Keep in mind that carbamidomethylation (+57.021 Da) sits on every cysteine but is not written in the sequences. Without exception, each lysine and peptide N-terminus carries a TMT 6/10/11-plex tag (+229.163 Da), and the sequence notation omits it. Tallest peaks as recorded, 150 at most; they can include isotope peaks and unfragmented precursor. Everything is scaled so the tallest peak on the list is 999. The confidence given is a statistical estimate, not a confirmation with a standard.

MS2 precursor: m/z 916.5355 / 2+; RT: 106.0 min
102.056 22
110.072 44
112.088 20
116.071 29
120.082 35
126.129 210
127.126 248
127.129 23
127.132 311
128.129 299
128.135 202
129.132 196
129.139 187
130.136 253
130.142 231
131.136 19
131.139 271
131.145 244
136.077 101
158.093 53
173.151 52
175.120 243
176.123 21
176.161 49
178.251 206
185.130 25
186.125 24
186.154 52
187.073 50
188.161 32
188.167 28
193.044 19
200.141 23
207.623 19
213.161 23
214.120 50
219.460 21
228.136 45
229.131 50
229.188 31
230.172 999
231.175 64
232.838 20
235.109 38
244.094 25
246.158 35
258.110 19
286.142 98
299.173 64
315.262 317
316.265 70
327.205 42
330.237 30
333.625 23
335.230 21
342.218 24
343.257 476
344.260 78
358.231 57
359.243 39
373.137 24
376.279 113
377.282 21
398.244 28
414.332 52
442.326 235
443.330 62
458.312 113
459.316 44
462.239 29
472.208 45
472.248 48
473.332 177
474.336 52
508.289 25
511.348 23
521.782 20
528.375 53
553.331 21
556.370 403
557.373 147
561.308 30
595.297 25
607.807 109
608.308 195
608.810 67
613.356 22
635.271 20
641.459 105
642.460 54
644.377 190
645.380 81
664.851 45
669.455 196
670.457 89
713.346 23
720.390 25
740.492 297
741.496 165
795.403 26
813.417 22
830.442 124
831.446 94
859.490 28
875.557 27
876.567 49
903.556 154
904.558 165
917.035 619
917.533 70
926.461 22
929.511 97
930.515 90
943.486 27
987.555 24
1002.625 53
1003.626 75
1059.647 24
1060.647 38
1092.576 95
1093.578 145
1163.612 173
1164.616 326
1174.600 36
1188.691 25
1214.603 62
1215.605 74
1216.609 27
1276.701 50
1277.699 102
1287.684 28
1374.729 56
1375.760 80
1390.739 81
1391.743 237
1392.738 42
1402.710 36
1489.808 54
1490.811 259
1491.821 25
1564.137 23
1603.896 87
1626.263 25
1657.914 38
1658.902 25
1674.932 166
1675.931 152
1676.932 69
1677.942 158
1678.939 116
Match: LVNIAYVGEGEVLAR (near certain, 99%)
Calculated monoisotopic mass: 1831.0406 Da; Share of listed intensity explained: 64%; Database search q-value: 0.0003; Protein match: Metal dependent phosphohydrolase (Dhaf_3336, B8G2K4); Measured neutral mass: 1831.056 Da
Interpreted peaks: 102.06: Imm-E; 112.09: Imm-R-NH3; 126.13: tag reporter; 127.13: tag reporter; 127.13: tag reporter; 127.13: tag reporter; 128.13: tag reporter; 128.14: tag reporter; 129.13: tag reporter; 129.14: tag reporter; 130.14: tag reporter; 130.14: tag reporter; 131.14: tag reporter; 131.14: tag reporter; 131.15: tag reporter; 136.08: Imm-Y; 158.09: y1-NH3; 175.12: y1; 176.12: y1 M+1; 185.13: internal IA; 186.13: internal VN-CO; 187.07: internal GE; 200.14: internal NI-CO; 213.16: internal VL; 214.12: internal VN; 228.14: internal NI; 229.13: y2-NH3; 230.17: cleaved tag; 231.18: cleaved tag M+1; 235.11: internal AY; 244.09: internal GEG; 246.16: y2; 286.14: internal VGE; 299.17: internal NIA; 315.26: a1; 316.27: a1 M+1; 327.21: internal VNI; 342.22: y3-NH3; 343.26: b1; 344.26: b1 M+1; 359.24: y3; 373.14: internal GEGE; 398.24: internal VNIA; 414.33: a2; 442.33: b2; 443.33: b2 M+1; 458.31: y4; 459.32: y4 M+1; 462.24: internal NIAY; 528.38: a3; 556.37: b3; 557.37: b3 M+1; 641.46: a4; 642.46: a4 M+1; 644.38: y6; 645.38: y6 M+1; 669.46: b4; 670.46: b4 M+1; 740.49: b5; 741.50: b5 M+1; 813.42: y8-NH3; 830.44: y8; 831.45: y8 M+1; 875.56: a6; 903.56: b6; 904.56: b6 M+1; 929.51: y9; 930.52: y9 M+1; 1002.63: b7; 1059.65: b8; 1092.58: y10; 1163.61: y11; 1188.69: b9; 1276.70: y12; 1390.74: y13; 1489.81: y14

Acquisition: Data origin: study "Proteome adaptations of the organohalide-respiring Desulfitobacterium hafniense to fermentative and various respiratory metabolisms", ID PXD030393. The biological source of the sample is Desulfitobacterium hafniense DCB-2. Recorded for this sample: strain: DCB-2; material: cells; extract: OFF-Gel peptide fraction; fraction: 02. Protein digestion was performed with trypsin. Precursors were fragmented using HCD; instrument: Orbitrap Fusion Lumos.